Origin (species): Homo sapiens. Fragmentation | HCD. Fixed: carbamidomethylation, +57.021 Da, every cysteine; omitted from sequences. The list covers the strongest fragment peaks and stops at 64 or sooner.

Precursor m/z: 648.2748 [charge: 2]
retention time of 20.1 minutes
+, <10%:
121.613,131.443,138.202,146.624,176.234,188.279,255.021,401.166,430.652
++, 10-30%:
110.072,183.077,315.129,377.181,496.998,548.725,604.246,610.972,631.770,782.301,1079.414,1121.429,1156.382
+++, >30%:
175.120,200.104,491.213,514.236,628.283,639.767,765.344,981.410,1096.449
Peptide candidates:
  AQDSEHNHSDR, probability 99%
PTMs: none
Chemical formula: C49H74N20O22
Neutral mass: 1294.535 Da
Peaks accounted for:
* 1096.449 = y(9)
* 765.344 = y(6)
* 639.767 = precursor-17(2+)
* 491.213 = y(8)(2+)
* 628.283 = y(5)
* 175.120 = y(1)
* 981.410 = y(8)
* 200.104 = b(2)
* 514.236 = y(4)
* 377.181 = y(3)
* 548.725 = y(9)(2+)
* 315.129 = b(3)
* 1079.414 = y(9)-17
* 183.077 = b(2)-17
* 1121.429 = b(10)
* 782.301 = b(7)
* 110.072 = Imm-H
* 604.246 = y(10)-17(2+)